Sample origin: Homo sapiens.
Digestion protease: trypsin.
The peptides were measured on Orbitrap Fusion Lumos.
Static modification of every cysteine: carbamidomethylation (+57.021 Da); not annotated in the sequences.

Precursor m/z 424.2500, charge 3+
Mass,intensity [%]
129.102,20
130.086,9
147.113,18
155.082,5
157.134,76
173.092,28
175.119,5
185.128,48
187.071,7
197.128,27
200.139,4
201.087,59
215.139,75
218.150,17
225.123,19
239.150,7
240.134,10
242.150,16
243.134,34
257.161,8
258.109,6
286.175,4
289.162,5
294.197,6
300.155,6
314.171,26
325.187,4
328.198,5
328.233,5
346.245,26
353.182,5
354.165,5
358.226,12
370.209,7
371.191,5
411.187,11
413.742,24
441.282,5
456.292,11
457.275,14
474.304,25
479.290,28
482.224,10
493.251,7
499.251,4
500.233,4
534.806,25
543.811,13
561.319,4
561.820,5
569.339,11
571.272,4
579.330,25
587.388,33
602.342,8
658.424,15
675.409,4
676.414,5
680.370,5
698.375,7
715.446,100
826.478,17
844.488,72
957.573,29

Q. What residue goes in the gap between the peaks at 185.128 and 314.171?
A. Observed difference: 129.043. Matching residue: glutamate (E). Residue mass: 129.043.

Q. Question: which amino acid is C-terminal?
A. Lysine (K).

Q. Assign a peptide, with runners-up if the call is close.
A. LAELEGALQKAK
Conf.: firm, 99%

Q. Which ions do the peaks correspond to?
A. 129.102 (y1-H2O), 130.086 (y1-NH3), 147.113 (y1), 157.134 (a2), 173.092 (int. AE-CO), 185.128 (b2), 187.071 (int. EG), 200.139 (y2-H2O), 201.087 (int. AE), 215.139 (int. EL-CO), 218.150 (y2), 225.123 (int. EL-H2O), 242.150 (int. LQ), 243.134 (int. EL), 257.161 (int. QK), 258.109 (int. EGA), 286.175 (a3), 294.197 (y5(2+)), 300.155 (int. LEG), 314.171 (b3), 328.198 (int. QKA), 328.233 (y3-H2O), 346.245 (y3), 358.226 (y7(2+)), 370.209 (int. GALQ), 371.191 (int. LEGA), 413.742 (y8-H2O(2+)), 441.282 (int. ALQK), 456.292 (y4-H2O), 457.275 (y4-NH3), 474.304 (y4), 479.290 (y9(2+)), 534.806 (y10-H2O(2+)), 543.811 (y10(2+)), 579.330 (y11(2+)), 587.388 (y5), 658.424 (y6), 715.446 (y7), 826.478 (y8-H2O), 844.488 (y8), 957.573 (y9)

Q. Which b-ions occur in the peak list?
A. b2 and b3.